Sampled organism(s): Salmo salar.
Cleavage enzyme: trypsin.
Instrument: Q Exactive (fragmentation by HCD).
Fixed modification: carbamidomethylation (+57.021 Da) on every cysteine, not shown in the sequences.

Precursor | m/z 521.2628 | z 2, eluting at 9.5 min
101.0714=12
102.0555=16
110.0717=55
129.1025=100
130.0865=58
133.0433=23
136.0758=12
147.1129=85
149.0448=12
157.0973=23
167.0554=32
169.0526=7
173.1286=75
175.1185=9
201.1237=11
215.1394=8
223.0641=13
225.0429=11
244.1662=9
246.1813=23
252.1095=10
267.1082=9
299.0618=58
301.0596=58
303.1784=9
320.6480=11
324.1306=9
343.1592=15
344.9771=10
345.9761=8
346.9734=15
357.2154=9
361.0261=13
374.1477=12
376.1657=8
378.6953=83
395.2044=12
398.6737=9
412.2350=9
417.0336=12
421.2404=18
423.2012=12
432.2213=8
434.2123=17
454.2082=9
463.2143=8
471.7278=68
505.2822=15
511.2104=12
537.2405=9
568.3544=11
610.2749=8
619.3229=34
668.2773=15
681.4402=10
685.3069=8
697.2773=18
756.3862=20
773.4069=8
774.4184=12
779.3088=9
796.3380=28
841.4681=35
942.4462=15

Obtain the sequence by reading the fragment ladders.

The precursor appears at m/z 521.2628 with charge 2+; its neutral mass is 1040.511 Da.

y series, reading in from the C-terminus, initial value water plus a proton (19.018):
y1 147.1129: +128.0951 = K
y2 246.1813: +99.0684 = V
y4 505.2822: +259.1009 = a gap that could be C(+57.02) + V, or M + Q
y5 619.3229: +114.0407 = N
y6 756.3862: +137.0633 = H
y 942.4462: +186.0600 = a gap that could be W, or A + D, or E + G
From: last y ion; to: whole peptide (MH+); difference: 99.07 = V

b series, reading in from the N-terminus, initial value a proton (1.007):
b 157.0973: +156.0900 = a gap that could be R, or G + V
b 423.2012: +266.1039 = a gap that could be E + H
b 537.2405: +114.0393 = N
b 668.2773: +131.0368 = M
b 796.3380: +128.0607 = Q
Delta (MH+ - H2O - last b): 227.17 = a gap that could be K + V

b 157.0973 plus y 942.4462 differs from the neutral mass plus two protons by 57.02 = G
b 157.0973 plus y 756.3862 differs from the neutral mass plus two protons by 129.04 = E

The matched peptide is VGEHNMQVK, calculated mass 1040.507 Da.

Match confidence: 99%
Peak labels:
* 101.0714 = immonium Q
* 102.0555 = immonium E
* 110.0717 = immonium H
* 129.1025 = a2
* 130.0865 = y1-NH3
* 147.1129 = y1
* 157.0973 = b2
* 246.1813 = y2
* 252.1095 = HN internal
* 267.1082 = EH internal
* 324.1306 = GEH internal
* 357.2154 = y3-NH3
* 374.1477 = NMQ internal
* 378.6953 = y6 2+
* 395.2044 = a4
* 398.6737 = b7 2+
* 423.2012 = b4
* 434.2123 = y7-H2O 2+
* 463.2143 = y8-NH3 2+
* 471.7278 = y8 2+
* 505.2822 = y4
* 511.2104 = HNMQ internal
* 537.2405 = b5
* 619.3229 = y5
* 668.2773 = b6
* 756.3862 = y6
* 779.3088 = b7-NH3
* 796.3380 = b7
* 942.4462 = y8